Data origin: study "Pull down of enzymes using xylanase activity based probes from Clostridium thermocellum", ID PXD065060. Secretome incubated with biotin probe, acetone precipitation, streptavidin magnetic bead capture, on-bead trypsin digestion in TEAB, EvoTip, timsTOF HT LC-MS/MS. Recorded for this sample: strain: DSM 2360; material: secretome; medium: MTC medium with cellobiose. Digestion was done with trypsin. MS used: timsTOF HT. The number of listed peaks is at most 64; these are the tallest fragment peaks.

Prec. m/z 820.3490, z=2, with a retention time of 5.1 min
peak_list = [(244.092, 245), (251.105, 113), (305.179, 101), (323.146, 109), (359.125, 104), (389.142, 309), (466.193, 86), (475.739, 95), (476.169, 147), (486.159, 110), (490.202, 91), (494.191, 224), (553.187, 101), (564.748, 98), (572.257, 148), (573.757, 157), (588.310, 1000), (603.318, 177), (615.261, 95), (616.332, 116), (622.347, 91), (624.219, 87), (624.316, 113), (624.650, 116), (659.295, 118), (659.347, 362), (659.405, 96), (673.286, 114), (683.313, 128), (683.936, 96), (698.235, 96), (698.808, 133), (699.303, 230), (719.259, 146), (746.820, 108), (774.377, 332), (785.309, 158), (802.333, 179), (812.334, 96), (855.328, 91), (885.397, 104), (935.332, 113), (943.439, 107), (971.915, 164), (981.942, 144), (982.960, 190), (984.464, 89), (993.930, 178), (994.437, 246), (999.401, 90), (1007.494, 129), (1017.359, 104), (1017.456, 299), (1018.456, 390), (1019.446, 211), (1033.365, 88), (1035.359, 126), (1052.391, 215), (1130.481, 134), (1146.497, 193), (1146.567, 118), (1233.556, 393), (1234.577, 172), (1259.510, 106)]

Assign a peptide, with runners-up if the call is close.
ENYSQDEN[Deamidated]APWASK
Match probability: 0.99

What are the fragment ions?
588.310 y5
1233.556 y11
1018.456 y9
659.347 y6
774.377 y7
389.142 b3-H2O
244.092 b2
494.191 b4
1052.391 b9
1146.497 y10
573.757 y10 2+
476.169 b4-H2O
719.259 b6-H2O
698.808 y12 2+
1035.359 b9-NH3
746.820 y13-H2O 2+
885.397 y8-H2O
305.179 y3
564.748 y10-H2O 2+
466.193 a4

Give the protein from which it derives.
Beta-xylanase (Cthe_1838, A3DGI0), residues 304 to 317.